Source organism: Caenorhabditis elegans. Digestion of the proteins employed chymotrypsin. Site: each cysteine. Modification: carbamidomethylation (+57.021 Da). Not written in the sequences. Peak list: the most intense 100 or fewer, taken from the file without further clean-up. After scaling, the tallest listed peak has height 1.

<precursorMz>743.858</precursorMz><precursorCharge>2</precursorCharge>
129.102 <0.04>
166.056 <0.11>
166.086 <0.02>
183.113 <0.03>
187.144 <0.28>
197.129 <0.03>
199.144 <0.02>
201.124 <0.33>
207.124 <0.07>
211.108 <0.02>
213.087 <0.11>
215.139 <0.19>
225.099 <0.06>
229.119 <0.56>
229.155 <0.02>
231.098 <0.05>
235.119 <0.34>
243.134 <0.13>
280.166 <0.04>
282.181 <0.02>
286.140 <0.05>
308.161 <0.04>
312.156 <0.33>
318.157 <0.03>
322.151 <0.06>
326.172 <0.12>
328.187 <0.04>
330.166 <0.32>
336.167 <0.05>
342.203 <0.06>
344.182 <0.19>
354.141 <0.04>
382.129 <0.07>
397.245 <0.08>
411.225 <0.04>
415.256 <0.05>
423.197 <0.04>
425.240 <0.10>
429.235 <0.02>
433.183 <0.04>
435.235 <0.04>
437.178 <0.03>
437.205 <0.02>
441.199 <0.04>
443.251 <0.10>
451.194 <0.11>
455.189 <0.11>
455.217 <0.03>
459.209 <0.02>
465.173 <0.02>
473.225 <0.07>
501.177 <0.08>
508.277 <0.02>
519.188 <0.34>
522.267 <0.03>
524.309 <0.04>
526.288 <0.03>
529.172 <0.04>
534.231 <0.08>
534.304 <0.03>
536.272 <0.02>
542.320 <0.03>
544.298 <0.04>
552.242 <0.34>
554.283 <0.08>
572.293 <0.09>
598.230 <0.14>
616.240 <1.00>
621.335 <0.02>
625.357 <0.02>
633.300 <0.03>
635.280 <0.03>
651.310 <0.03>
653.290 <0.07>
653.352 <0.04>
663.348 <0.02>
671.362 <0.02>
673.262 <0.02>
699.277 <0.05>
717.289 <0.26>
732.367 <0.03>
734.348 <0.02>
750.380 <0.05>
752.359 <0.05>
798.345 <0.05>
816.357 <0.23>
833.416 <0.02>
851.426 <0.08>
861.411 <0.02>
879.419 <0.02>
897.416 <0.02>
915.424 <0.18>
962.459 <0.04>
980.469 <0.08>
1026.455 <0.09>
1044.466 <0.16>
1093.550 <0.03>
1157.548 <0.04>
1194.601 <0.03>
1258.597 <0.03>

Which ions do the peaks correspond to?
y3 (382.129); y4 (519.188); y5 (616.240); y6 (717.289); y7 (816.357); y8 (915.424); y9 (1044.466); y10 (1157.548); y11 (1258.597); b2 (229.119); b3 (330.166); b4 (443.251); b5 (572.293); b6 (671.362); y2-CH4SO (231.098); y4-CH4SO (455.189); y4-H2O (501.177); y5-CH4SO (552.242); y5-H2O (598.230); y6-CH4SO (653.290); y6-H2O (699.277); y7-CH4SO (752.359); y7-H2O (798.345); y8-CH4SO (851.426); y8-H2O (897.416); y9-CH4SO (980.469); y9-H2O (1026.455); y10-CH4SO (1093.550); y11-CH4SO (1194.601); b2-H2O (211.108); b3-H2O (312.156); b4-H2O (425.240); b5-H2O (554.283); b6-H2O (653.352); b10-H2O^2 (544.298); a2 (201.124); a4 (415.256); internal TL-CO (187.144); internal TL-H2O (197.129); internal VV (199.144); internal PH-CO (207.124); internal TL (215.139); internal HS (225.099); internal PH (235.119); internal LE (243.134); internal TPH-H2O (318.157); internal PHS (322.151); internal ETL-H2O (326.172); internal EVV (328.187); internal TPH (336.167); internal LEV (342.203); internal ETL (344.182); internal HSE (354.141); internal VVTP (397.245); internal TPHS (423.197); internal EVVT (429.235); internal VTPH (435.235); internal PHSE (451.194); internal ETLE (473.225)

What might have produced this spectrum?
VETLEVVTPHSEM(ox), high

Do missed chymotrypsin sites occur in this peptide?
Total missed: 1 (after L4).

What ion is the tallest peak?
The peak at m/z 616.240 comes from y5, that is, the last 5 residues (PHSEM), charge 1+.

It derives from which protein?
Probable rRNA-processing protein EBP2 homolog (C18A3.3, Q09958), residues 106 to 118.